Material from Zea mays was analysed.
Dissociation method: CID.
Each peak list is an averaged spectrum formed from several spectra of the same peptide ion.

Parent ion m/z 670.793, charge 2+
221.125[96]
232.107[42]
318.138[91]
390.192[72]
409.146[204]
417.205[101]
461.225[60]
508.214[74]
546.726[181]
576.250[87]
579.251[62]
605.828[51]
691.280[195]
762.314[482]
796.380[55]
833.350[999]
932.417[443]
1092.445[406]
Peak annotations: y3 (390.192) | y4 (461.225) | y5 (576.250) | y6 (691.280) | y7 (762.314) | y8 (833.350) | y9 (932.417) | y10 (1092.445) | y10++ (546.726) | b3 (409.146) | b4 (508.214) | b5 (579.251) | a2 (221.125)
Possible identities:
  TFC[Carbamidomethyl]VAADDADQK (0.99)
Theoretical neutral mass: 1339.5714 Da | Residues whose order the peaks leave open: T1-F2, D10-K12